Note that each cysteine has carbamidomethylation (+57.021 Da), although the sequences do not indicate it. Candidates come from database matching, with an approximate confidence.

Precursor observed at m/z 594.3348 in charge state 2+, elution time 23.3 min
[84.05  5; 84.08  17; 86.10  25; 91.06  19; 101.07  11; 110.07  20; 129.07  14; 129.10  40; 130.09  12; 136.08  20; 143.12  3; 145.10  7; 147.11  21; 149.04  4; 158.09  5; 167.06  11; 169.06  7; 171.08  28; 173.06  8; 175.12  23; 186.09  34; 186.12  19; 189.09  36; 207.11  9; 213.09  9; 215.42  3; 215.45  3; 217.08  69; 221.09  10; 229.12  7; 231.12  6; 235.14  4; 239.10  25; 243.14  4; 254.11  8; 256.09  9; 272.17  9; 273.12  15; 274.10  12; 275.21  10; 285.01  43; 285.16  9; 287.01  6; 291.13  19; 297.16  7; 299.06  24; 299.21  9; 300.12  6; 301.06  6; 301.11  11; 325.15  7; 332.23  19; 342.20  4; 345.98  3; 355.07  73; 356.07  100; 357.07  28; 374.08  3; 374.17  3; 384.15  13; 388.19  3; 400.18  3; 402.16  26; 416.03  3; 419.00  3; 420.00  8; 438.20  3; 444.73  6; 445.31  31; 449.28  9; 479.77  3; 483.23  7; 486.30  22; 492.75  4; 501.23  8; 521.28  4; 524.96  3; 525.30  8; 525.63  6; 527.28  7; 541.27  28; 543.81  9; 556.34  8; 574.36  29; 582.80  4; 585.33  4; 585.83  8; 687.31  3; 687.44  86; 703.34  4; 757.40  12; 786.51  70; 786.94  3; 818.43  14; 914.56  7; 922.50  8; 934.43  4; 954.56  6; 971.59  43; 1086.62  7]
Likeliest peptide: TDGQVIELGKK (99%)
Modified residues: none
Precursor mass error: -0.6 ppm
Backbone bonds with an ion: 10 of 10
Protein: Secreted protein (FRAAL1879, Q0RPK2)
Observed mass: 1186.655 Da
Stretches of unproven order: none
Peaks accounted for: 84.05 (imm E-H2O), 84.08 (imm K-NH3), 86.10 (imm L/I), 101.07 (imm Q), 129.10 (y1-H2O), 130.09 (y1-NH3), 147.11 (y1), 158.09 (int. GQ-CO), 173.06 (int. DG), 186.09 (int. GQ), 186.12 (int. GK), 189.09 (a2), 217.08 (b2), 243.14 (int. IE), 256.09 (b3-H2O), 274.10 (b3), 275.21 (y2), 285.16 (int. GQV), 299.21 (int. LGK), 301.11 (int. DGQ), 332.23 (y3), 342.20 (int. VIE), 374.17 (a4), 384.15 (b4-H2O), 400.18 (int. DGQV), 402.16 (b4), 445.31 (y4), 449.28 (y8-NH3^2), 486.30 (y9^2), 501.23 (b5), 521.28 (b10^2), 543.81 (y10^2), 556.34 (y5-H2O), 574.36 (y5), 585.33 (precursor-H2O^2), 585.83 (precursor-NH3^2), 687.44 (y6), 786.51 (y7), 914.56 (y8), 954.56 (y9-NH3), 971.59 (y9), 1086.62 (y10)

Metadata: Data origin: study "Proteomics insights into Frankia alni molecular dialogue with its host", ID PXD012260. Taxonomy: Frankia alni ACN14a. Experimental condition: strain: ACN14a. The protease used was trypsin. Spectra were acquired on Q Exactive.